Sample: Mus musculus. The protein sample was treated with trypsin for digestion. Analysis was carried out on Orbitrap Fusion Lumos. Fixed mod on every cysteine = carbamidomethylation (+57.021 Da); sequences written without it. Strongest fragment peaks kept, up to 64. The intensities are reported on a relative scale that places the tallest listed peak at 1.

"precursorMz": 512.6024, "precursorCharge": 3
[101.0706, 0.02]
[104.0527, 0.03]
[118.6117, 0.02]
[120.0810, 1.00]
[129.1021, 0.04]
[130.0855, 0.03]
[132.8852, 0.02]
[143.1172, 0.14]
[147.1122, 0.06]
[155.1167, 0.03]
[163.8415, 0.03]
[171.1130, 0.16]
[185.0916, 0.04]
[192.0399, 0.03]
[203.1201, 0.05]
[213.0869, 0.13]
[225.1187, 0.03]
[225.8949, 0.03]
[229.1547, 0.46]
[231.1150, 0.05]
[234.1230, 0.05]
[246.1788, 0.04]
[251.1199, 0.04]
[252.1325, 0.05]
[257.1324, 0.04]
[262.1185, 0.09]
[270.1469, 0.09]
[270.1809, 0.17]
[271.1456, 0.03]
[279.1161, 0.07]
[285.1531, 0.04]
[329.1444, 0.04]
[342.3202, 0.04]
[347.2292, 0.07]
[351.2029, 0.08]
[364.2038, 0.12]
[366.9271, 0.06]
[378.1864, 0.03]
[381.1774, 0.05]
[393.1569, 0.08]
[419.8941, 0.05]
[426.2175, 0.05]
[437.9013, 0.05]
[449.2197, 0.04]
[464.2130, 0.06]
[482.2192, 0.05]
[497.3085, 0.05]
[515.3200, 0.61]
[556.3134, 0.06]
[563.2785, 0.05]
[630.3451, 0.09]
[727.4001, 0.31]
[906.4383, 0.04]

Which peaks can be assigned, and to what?
y1+ = 147.1122; y2+ = 246.1788; y3+ = 347.2292; y5+ = 515.3200; y6+ = 630.3451; y7+ = 727.4001; y7++ = 364.2038; b2+ = 171.1130; b3+ = 270.1809; y1-H2O+ = 129.1021; y1-NH3+ = 130.0855; y2-NH3+ = 229.1547; y5-H2O+ = 497.3085; a2+ = 143.1172; internal-PD-CO = 185.0916; internal-VM-CO = 203.1201; internal-PD = 213.0869; internal-VM = 231.1150; internal-FN-CO = 234.1230; internal-MF-CO = 251.1199; internal-PAT-H2O = 252.1325; internal-FN = 262.1185; internal-PAT = 270.1469; internal-MF = 279.1161; internal-VMF = 378.1864; internal-PDPA = 381.1774; internal-MFN = 393.1569; internal-AVMF = 449.2197; immonium M = 104.0527; immonium F = 120.0810

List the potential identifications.
VAVMFNFPDPATVK
Posterior probability: 0.99

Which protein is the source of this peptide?
Lipopolysaccharide-responsive and beige-like anchor protein (Lrba, Q9ESE1), residues 2154 to 2167.

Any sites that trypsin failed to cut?
No missed sites.